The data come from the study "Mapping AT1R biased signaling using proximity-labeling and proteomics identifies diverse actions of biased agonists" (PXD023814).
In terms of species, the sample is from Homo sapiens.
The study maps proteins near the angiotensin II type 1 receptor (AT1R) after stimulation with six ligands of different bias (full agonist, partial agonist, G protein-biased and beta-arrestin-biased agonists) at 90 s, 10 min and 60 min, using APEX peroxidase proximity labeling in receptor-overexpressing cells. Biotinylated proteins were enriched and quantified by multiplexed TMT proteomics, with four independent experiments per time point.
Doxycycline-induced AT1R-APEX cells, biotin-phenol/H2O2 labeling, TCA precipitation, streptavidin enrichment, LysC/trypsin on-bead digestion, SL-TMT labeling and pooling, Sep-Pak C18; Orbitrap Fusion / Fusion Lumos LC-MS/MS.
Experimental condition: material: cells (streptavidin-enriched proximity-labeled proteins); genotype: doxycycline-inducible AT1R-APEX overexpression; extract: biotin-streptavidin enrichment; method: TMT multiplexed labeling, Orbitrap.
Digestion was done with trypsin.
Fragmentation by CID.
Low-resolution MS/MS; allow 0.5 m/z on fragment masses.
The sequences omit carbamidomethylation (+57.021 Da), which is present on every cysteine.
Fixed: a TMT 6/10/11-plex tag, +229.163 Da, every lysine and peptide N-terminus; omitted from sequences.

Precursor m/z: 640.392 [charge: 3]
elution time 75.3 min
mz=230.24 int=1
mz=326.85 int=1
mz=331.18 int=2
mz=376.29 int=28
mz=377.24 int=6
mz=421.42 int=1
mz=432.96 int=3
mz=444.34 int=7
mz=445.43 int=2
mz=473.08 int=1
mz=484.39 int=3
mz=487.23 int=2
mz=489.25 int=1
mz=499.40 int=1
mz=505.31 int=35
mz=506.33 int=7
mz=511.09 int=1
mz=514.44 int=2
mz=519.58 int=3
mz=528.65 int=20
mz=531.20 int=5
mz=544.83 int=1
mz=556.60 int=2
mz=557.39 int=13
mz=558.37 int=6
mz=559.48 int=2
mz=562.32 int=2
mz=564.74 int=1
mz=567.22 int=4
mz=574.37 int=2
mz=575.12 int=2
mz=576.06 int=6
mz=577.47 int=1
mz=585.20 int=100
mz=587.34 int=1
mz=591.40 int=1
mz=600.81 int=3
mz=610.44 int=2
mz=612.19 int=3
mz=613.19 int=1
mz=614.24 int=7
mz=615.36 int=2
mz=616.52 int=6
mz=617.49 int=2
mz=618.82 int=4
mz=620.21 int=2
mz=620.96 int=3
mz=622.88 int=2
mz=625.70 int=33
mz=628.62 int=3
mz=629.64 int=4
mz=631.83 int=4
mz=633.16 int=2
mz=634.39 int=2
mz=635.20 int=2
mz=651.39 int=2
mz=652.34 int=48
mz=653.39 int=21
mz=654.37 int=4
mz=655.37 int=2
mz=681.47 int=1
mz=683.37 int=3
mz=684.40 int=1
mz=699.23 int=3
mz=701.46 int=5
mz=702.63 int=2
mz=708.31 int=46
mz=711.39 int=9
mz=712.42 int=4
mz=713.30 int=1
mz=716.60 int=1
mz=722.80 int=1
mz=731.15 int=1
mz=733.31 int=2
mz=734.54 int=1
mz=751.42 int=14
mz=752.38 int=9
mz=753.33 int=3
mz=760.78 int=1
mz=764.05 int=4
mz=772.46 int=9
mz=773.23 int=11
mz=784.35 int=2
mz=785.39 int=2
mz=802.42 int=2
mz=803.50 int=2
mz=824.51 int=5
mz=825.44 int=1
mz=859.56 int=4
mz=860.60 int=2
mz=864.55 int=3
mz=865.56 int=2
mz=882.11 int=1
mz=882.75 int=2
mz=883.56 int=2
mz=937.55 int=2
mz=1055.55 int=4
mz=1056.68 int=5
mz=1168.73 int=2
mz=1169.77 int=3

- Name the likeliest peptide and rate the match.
  TILGSTGPVLVFEK [very strong, 99%]

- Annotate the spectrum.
  y(1)	376.29
y(1) 13C	377.24
b(2)	444.34
b(2) 13C	445.43
y(2)	505.31
y(2) 13C	506.33
b(9)++	528.65
b(3)	557.39
b(3) 13C	558.37
b(10)++	585.20
b(11)-H2O++	625.70
y(3)	652.34
b(5)-H2O	683.37
b(5)-H2O 13C	684.40
b(5)	701.46
b(5) 13C	702.63
b(12)++	708.31
y(4)	751.42
b(13)++	772.46
b(7)	859.56
b(7) 13C	860.60
y(5)	864.55
y(5) 13C	865.56
b(9)	1055.55
b(10)	1168.73

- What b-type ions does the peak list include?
  b2, b3, b5, b7, b9, b10, b12 and b13.

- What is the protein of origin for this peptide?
  Sodium-driven chloride bicarbonate exchanger (SLC4A10, Q6U841), residues 564 to 577; it is shared, with other genes numbering 2.

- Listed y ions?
  y1, y2, y3, y4 and y5.